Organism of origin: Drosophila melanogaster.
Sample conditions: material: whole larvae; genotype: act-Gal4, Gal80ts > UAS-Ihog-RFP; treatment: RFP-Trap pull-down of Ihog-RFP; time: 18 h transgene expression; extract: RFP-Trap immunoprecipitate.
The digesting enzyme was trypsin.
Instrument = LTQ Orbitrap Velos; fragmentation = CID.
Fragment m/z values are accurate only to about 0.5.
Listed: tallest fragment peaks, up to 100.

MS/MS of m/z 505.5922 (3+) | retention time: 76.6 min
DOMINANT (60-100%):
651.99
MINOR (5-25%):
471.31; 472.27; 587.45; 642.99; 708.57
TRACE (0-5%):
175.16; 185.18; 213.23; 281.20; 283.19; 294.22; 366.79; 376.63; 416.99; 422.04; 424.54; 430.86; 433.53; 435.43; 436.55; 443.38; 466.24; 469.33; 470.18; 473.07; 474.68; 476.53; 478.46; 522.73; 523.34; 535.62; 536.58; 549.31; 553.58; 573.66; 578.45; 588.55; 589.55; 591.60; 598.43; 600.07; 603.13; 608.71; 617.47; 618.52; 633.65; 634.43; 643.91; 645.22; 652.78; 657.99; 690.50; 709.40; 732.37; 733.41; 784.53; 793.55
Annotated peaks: 466.24 -> y4; 430.86 -> y7(2+); 522.73 -> y9(2+); 587.45 -> y10(2+); 651.99 -> y11(2+); 708.57 -> y12(2+); 213.23 -> b2; 471.31 -> b4; 578.45 -> y10-H2O(2+); 185.18 -> a2
Top hit: VLEEAIQEHFSGR, firm, 99%
Mods: none | Monoisotopic mass: 1513.7525 Da | Backbone bonds with an ion: 6 of 12 | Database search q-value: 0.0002 | Measured neutral mass: 1513.755 Da | Residues the ladder does not order: A5-I6, Q7-H9, F10-R13